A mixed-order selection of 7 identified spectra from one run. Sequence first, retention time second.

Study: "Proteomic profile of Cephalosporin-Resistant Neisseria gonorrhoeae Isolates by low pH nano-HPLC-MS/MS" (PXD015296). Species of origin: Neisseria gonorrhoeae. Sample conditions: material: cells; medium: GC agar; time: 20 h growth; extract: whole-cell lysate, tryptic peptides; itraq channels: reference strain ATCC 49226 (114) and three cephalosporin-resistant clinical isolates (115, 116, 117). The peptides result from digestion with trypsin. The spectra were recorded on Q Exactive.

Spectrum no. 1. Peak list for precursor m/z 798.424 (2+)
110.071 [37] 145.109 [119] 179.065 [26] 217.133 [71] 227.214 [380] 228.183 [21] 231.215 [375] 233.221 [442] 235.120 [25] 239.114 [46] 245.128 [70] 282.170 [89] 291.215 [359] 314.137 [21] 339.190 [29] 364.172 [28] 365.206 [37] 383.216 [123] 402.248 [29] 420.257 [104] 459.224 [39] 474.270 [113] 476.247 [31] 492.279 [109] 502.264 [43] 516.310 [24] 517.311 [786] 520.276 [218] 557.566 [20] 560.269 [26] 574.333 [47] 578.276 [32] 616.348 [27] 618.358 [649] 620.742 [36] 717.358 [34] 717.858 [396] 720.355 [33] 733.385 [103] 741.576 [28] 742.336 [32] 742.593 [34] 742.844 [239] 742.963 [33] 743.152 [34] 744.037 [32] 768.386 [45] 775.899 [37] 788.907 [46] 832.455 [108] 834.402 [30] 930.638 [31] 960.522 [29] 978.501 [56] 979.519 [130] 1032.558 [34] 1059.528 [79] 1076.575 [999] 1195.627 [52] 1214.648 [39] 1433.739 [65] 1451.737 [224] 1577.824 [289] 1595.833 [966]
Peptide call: [+144.1021]-HTHPFVDTPEK[+144.1021]
How sure: 0.99
Labelled peaks:
110.071 [37][H immonium] 145.109 [119][tag ion] 179.065 [26][?] 217.133 [71][internal PF-CO] 227.214 [380][?] 228.183 [21][?] 231.215 [375][?] 233.221 [442][?] 235.120 [25][internal HP] 239.114 [46][internal TH] 245.128 [70][internal PF] 282.170 [89][b1] 291.215 [359][y1] 314.137 [21][internal DTP] 339.190 [29][?] 364.172 [28][?] 365.206 [37][b2-H2O] 383.216 [123][b2] 402.248 [29][y2-H2O] 420.257 [104][y2] 459.224 [39][internal PFVD] 474.270 [113][?] 476.247 [31][?] 492.279 [109][a3] 502.264 [43][b3-H2O] 516.310 [24][?] 517.311 [786][y3] 520.276 [218][b3] 557.566 [20][?] 560.269 [26][internal PFVDT] 574.333 [47][?] 578.276 [32][?] 616.348 [27][?] 618.358 [649][y4] 620.742 [36][?] 717.358 [34][?] 717.858 [396][?] 720.355 [33][?] 733.385 [103][y5] 741.576 [28][?] 742.336 [32][?] 742.593 [34][?] 742.844 [239][?] 742.963 [33][?] 743.152 [34][?] 744.037 [32][?] 768.386 [45][?] 775.899 [37][?] 788.907 [46][?] 832.455 [108][y6] 834.402 [30][?] 930.638 [31][?] 960.522 [29][?] 978.501 [56][b7] 979.519 [130][y7] 1032.558 [34][?] 1059.528 [79][?] 1076.575 [999][y8] 1195.627 [52][y9-H2O] 1214.648 [39][?] 1433.739 [65][?] 1451.737 [224][?] 1577.824 [289][?] 1595.833 [966][parent]
Retention time: 30.1 min

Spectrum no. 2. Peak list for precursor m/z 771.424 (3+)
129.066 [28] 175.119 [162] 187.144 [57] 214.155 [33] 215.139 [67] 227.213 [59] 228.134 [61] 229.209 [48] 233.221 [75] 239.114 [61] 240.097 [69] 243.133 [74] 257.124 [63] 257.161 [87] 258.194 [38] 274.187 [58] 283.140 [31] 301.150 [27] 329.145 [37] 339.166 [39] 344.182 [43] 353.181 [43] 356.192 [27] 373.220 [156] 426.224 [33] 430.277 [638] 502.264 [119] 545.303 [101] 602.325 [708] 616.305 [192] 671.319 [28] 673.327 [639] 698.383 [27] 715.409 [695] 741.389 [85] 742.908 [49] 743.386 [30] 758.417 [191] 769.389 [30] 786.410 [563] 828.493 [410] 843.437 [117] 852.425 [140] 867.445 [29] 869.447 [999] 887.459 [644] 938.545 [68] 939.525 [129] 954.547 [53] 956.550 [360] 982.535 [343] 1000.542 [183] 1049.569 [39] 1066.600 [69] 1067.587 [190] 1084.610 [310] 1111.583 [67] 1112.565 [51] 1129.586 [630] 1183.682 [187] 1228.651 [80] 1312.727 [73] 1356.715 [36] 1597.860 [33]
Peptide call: [+144.1021]-LDENGLTLEVQQLLGDGVVR
How sure: 0.99
Labelled peaks:
129.066 [28][?] 175.119 [162][y1] 187.144 [57][internal LT-CO] 214.155 [33][?] 215.139 [67][internal LT] 227.213 [59][?] 228.134 [61][internal VQ] 229.209 [48][?] 233.221 [75][?] 239.114 [61][?] 240.097 [69][?] 243.133 [74][internal LE] 257.124 [63][internal QQ] 257.161 [87][y2-NH3] 258.194 [38][b1] 274.187 [58][y2] 283.140 [31][?] 301.150 [27][?] 329.145 [37][internal GDGV] 339.166 [39][?] 344.182 [43][internal TLE] 353.181 [43][?] 356.192 [27][internal VQQ] 373.220 [156][b2] 426.224 [33][?] 430.277 [638][y4] 502.264 [119][b3] 545.303 [101][y5] 602.325 [708][y6] 616.305 [192][b4] 671.319 [28][?] 673.327 [639][b5] 698.383 [27][y7-NH3] 715.409 [695][y7] 741.389 [85][?] 742.908 [49][?] 743.386 [30][?] 758.417 [191][a6] 769.389 [30][b6-NH3] 786.410 [563][b6] 828.493 [410][y8] 843.437 [117][?] 852.425 [140][?] 867.445 [29][?] 869.447 [999][b7-H2O] 887.459 [644][b7] 938.545 [68][y9-H2O] 939.525 [129][y9-NH3] 954.547 [53][?] 956.550 [360][y9] 982.535 [343][b8-H2O] 1000.542 [183][b8] 1049.569 [39][?] 1066.600 [69][y10-H2O] 1067.587 [190][y10-NH3] 1084.610 [310][y10] 1111.583 [67][b9-H2O] 1112.565 [51][b9-NH3] 1129.586 [630][b9] 1183.682 [187][y11] 1228.651 [80][b10] 1312.727 [73][y12] 1356.715 [36][b11] 1597.860 [33][b13]
Retention time: 110.6 min

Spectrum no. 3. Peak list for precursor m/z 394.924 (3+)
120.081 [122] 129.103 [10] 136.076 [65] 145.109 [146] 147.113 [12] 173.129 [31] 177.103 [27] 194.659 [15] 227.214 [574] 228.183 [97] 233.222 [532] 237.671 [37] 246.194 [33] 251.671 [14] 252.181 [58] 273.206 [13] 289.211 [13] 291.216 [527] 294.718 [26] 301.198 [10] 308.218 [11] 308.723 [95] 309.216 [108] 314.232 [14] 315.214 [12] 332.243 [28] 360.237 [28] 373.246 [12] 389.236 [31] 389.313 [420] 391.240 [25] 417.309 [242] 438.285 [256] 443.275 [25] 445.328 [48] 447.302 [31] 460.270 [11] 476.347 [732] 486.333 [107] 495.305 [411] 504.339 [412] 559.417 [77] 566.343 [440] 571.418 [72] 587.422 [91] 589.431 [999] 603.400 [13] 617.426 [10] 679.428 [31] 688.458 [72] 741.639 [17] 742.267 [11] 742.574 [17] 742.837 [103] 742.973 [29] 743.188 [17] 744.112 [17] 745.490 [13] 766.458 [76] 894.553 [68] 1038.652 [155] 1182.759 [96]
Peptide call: [+144.1021]-K[+144.1021]SIAGFK[+144.1021]
How sure: 0.99
Labelled peaks:
120.081 [122][F immonium] 129.103 [10][?] 136.076 [65][?] 145.109 [146][tag ion] 147.113 [12][?] 173.129 [31][?] 177.103 [27][?] 194.659 [15][?] 227.214 [574][?] 228.183 [97][?] 233.222 [532][?] 237.671 [37][?] 246.194 [33][?] 251.671 [14][?] 252.181 [58][?] 273.206 [13][y1-H2O] 289.211 [13][?] 291.216 [527][y1] 294.718 [26][?] 301.198 [10][?] 308.218 [11][?] 308.723 [95][?] 309.216 [108][b3^2] 314.232 [14][?] 315.214 [12][?] 332.243 [28][?] 360.237 [28][?] 373.246 [12][b5^2] 389.236 [31][?] 389.313 [420][a1] 391.240 [25][?] 417.309 [242][b1] 438.285 [256][y2] 443.275 [25][?] 445.328 [48][?] 447.302 [31][?] 460.270 [11][?] 476.347 [732][a2] 486.333 [107][b2-H2O] 495.305 [411][y3] 504.339 [412][b2] 559.417 [77][?] 566.343 [440][y4] 571.418 [72][?] 587.422 [91][?] 589.431 [999][a3] 603.400 [13][?] 617.426 [10][b3] 679.428 [31][y5] 688.458 [72][b4] 741.639 [17][?] 742.267 [11][?] 742.574 [17][?] 742.837 [103][?] 742.973 [29][?] 743.188 [17][?] 744.112 [17][?] 745.490 [13][b5] 766.458 [76][y6] 894.553 [68][?] 1038.652 [155][?] 1182.759 [96][parent]
Retention time: 32.2 min

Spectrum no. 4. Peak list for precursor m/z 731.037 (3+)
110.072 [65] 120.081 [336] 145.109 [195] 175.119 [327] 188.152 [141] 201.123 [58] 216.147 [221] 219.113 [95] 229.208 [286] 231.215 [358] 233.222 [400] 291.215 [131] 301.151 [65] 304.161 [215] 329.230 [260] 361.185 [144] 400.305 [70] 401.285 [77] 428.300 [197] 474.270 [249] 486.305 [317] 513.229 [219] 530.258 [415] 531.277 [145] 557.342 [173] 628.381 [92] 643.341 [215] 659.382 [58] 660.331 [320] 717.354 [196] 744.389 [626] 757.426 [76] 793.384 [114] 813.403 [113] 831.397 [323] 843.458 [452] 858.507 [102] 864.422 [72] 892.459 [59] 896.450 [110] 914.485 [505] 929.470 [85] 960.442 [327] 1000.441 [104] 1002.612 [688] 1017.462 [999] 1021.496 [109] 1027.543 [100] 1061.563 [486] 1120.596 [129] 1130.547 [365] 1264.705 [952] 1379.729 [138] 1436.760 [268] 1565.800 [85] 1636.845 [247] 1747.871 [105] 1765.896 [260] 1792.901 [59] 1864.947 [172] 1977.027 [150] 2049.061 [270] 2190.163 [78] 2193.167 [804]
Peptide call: [+144.1021]-SELGEGNEGIFAVTIPEER
How sure: 0.99
Labelled peaks:
110.072 [65][?] 120.081 [336][F immonium] 145.109 [195][tag ion] 175.119 [327][y1] 188.152 [141][?] 201.123 [58][internal VT] 216.147 [221][?] 219.113 [95][internal FA] 229.208 [286][?] 231.215 [358][?] 233.222 [400][?] 291.215 [131][?] 301.151 [65][?] 304.161 [215][y2] 329.230 [260][?] 361.185 [144][b2] 400.305 [70][?] 401.285 [77][?] 428.300 [197][?] 474.270 [249][b3] 486.305 [317][?] 513.229 [219][y4-NH3] 530.258 [415][y4] 531.277 [145][?] 557.342 [173][?] 628.381 [92][?] 643.341 [215][y5] 659.382 [58][?] 660.331 [320][b5] 717.354 [196][b6] 744.389 [626][y6] 757.426 [76][?] 793.384 [114][?] 813.403 [113][?] 831.397 [323][b7] 843.458 [452][y7] 858.507 [102][?] 864.422 [72][?] 892.459 [59][?] 896.450 [110][?] 914.485 [505][?] 929.470 [85][?] 960.442 [327][b8] 1000.441 [104][b9-NH3] 1002.612 [688][?] 1017.462 [999][b9] 1021.496 [109][?] 1027.543 [100][?] 1061.563 [486][y9] 1120.596 [129][?] 1130.547 [365][b10] 1264.705 [952][?] 1379.729 [138][?] 1436.760 [268][?] 1565.800 [85][?] 1636.845 [247][?] 1747.871 [105][?] 1765.896 [260][?] 1792.901 [59][?] 1864.947 [172][?] 1977.027 [150][?] 2049.061 [270][?] 2190.163 [78][?] 2193.167 [804][?]
Retention time: 80.1 min

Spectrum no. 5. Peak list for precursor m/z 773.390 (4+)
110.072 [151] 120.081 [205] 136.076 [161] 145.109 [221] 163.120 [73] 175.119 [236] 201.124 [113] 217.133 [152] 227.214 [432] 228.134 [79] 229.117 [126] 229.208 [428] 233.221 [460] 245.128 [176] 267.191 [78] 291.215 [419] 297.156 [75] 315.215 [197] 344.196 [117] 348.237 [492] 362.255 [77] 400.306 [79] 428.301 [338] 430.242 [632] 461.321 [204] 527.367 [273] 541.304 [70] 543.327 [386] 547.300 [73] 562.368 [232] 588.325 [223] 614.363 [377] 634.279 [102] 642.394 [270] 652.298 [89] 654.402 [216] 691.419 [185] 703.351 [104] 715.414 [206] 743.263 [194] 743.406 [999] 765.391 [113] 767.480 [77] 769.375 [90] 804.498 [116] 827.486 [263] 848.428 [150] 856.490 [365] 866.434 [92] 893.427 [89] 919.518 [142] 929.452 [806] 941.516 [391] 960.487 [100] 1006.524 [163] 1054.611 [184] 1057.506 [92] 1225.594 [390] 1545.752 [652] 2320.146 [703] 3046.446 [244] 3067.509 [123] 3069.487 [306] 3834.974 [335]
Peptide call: [+144.1021]-GLDIAELPFVINYEM[+15.9949]PAQPEDYIHR
How sure: 0.99
Labelled peaks:
110.072 [151][H immonium] 120.081 [205][F immonium] 136.076 [161][Y immonium] 145.109 [221][tag ion] 163.120 [73][?] 175.119 [236][y1] 201.124 [113][?] 217.133 [152][?] 227.214 [432][?] 228.134 [79][?] 229.117 [126][?] 229.208 [428][?] 233.221 [460][?] 245.128 [176][?] 267.191 [78][?] 291.215 [419][?] 297.156 [75][internal PAQ] 315.215 [197][b2] 344.196 [117][internal PFV] 348.237 [492][?] 362.255 [77][?] 400.306 [79][?] 428.301 [338][?] 430.242 [632][b3] 461.321 [204][?] 527.367 [273][?] 541.304 [70][?] 543.327 [386][b4] 547.300 [73][?] 562.368 [232][?] 588.325 [223][y4] 614.363 [377][b5] 634.279 [102][?] 642.394 [270][?] 652.298 [89][?] 654.402 [216][?] 691.419 [185][?] 703.351 [104][y5] 715.414 [206][a6] 743.263 [194][?] 743.406 [999][b6] 765.391 [113][?] 767.480 [77][?] 769.375 [90][?] 804.498 [116][?] 827.486 [263][?] 848.428 [150][?] 856.490 [365][b7] 866.434 [92][?] 893.427 [89][?] 919.518 [142][?] 929.452 [806][y7] 941.516 [391][?] 960.487 [100][?] 1006.524 [163][?] 1054.611 [184][?] 1057.506 [92][y8] 1225.594 [390][y10] 1545.752 [652][?] 2320.146 [703][?] 3046.446 [244][?] 3067.509 [123][?] 3069.487 [306][?] 3834.974 [335][?]
Probably mixed in: [+144.1021]-VAIVDGQNLLDLDIETLGK[+144.1021] (3+), giving y1 291.215, y2 348.237, b3 428.301, y3 461.321, b4 527.367, y4 562.368, b5 642.394, y6 804.498, y7 919.518, b8 941.516
Retention time: 101.9 min

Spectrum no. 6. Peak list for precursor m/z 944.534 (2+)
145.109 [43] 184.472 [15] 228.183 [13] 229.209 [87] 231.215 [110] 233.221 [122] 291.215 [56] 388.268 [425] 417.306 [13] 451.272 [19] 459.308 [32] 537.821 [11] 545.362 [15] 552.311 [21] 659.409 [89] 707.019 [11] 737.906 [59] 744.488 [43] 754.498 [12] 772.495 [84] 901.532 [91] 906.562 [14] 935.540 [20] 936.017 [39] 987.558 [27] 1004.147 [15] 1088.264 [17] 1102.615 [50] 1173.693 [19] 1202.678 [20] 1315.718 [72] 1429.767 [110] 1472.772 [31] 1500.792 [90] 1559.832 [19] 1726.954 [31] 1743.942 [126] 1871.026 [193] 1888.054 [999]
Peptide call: [+144.1021]-K[+144.1021]QNLESGGVNNAPK[+144.1021]
How sure: 0.99
Labelled peaks:
145.109 [43][tag ion] 184.472 [15][?] 228.183 [13][?] 229.209 [87][?] 231.215 [110][?] 233.221 [122][?] 291.215 [56][y1] 388.268 [425][y2] 417.306 [13][b1] 451.272 [19][?] 459.308 [32][y3] 537.821 [11][?] 545.362 [15][b2] 552.311 [21][?] 659.409 [89][b3] 707.019 [11][?] 737.906 [59][?] 744.488 [43][?] 754.498 [12][?] 772.495 [84][b4] 901.532 [91][b5] 906.562 [14][?] 935.540 [20][parent-H2O^2] 936.017 [39][parent-NH3^2] 987.558 [27][?] 1004.147 [15][?] 1088.264 [17][?] 1102.615 [50][b8] 1173.693 [19][?] 1202.678 [20][?] 1315.718 [72][b10] 1429.767 [110][b11] 1472.772 [31][?] 1500.792 [90][b12] 1559.832 [19][?] 1726.954 [31][?] 1743.942 [126][?] 1871.026 [193][?] 1888.054 [999][parent]
Retention time: 24.9 min

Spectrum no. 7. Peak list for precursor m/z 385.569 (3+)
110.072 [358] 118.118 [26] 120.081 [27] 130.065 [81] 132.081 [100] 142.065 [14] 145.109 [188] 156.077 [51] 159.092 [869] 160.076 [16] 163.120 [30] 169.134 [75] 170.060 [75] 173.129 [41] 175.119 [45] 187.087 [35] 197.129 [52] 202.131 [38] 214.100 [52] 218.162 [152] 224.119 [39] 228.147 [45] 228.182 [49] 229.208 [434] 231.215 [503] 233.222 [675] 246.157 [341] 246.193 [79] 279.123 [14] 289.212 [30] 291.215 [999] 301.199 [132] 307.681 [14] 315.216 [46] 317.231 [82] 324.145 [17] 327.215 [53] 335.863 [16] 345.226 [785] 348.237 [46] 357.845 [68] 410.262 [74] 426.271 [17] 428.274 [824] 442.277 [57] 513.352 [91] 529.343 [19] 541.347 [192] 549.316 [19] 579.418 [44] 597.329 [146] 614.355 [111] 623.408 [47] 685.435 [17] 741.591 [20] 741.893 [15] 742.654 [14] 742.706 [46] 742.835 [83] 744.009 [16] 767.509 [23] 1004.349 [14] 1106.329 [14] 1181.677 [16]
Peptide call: [+144.1021]-TVPVWHK[+144.1021]
How sure: 0.99
Labelled peaks:
110.072 [358][H immonium] 118.118 [26][?] 120.081 [27][?] 130.065 [81][?] 132.081 [100][?] 142.065 [14][?] 145.109 [188][tag ion] 156.077 [51][?] 159.092 [869][W immonium] 160.076 [16][?] 163.120 [30][?] 169.134 [75][internal VP-CO] 170.060 [75][?] 173.129 [41][?] 175.119 [45][?] 187.087 [35][?] 197.129 [52][internal VP] 202.131 [38][?] 214.100 [52][?] 218.162 [152][a1] 224.119 [39][?] 228.147 [45][?] 228.182 [49][?] 229.208 [434][?] 231.215 [503][?] 233.222 [675][?] 246.157 [341][b1] 246.193 [79][?] 279.123 [14][?] 289.212 [30][?] 291.215 [999][y1] 301.199 [132][?] 307.681 [14][y3^2] 315.216 [46][?] 317.231 [82][a2] 324.145 [17][internal WH] 327.215 [53][b2-H2O] 335.863 [16][?] 345.226 [785][b2] 348.237 [46][?] 357.845 [68][?] 410.262 [74][y2-H2O] 426.271 [17][?] 428.274 [824][y2] 442.277 [57][b3] 513.352 [91][a4] 529.343 [19][?] 541.347 [192][b4] 549.316 [19][?] 579.418 [44][?] 597.329 [146][y3-NH3] 614.355 [111][y3] 623.408 [47][?] 685.435 [17][?] 741.591 [20][?] 741.893 [15][?] 742.654 [14][?] 742.706 [46][?] 742.835 [83][?] 744.009 [16][?] 767.509 [23][?] 1004.349 [14][?] 1106.329 [14][?] 1181.677 [16][?]
Retention time: 37.7 min